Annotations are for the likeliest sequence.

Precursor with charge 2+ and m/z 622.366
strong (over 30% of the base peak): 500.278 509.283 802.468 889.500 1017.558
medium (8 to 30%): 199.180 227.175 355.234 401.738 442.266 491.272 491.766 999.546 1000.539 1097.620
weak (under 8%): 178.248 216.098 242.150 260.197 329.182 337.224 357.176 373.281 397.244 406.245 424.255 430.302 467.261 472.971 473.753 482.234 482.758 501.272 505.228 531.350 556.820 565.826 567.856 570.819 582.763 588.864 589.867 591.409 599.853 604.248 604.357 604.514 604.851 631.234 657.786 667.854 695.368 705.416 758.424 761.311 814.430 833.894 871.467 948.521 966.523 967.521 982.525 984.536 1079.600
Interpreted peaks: 260.197 y2 +LK; 373.281 y3 +L; 430.302 y4 +G; 531.350 y5 +T; 705.416 y7 +SS; 802.468 y8 +P; 401.738 y8^2; 889.500 y9 +S; 1017.558 y10 +Q; 509.283 y10^2; 565.826 y11^2 +I; 227.175 b2 +II; 355.234 b3 +Q; 442.266 b4 +S; 814.430 b8; 984.536 b10 +GL; 1097.620 b11 +L; 999.546 y10-18; 1000.539 y10-17; 500.278 y10-18^2; 556.820 y11-18^2; 337.224 b3-18; 424.255 b4-18; 695.368 b7-18; 966.523 b10-18; 199.180 a2; 216.098 internal-QS; 242.150 internal-IQ; 329.182 internal-IQS; 967.521 b10-18 M+1
Candidates:
1. IIQSPSSTGLLK (0.99)
Modified residues: none
Formula: C55H98N14O18
Calculated monoisotopic mass: 1242.7184 Da
Residues the ladder does not order: none

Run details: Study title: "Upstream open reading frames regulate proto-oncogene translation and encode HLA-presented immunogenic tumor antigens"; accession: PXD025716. The sample was prepared from Homo sapiens. Recorded for this sample: material: CD34-enriched hematopoietic progenitor cells from mobilized blood; clinical group: benign (no hematological malignancy); extract: HLA class I peptides (W6/32 immunoaffinity); method: nano-LC-MS/MS, Orbitrap Fusion Lumos, CID, positive. No protease was added before measurement. The spectra were recorded with CID fragmentation.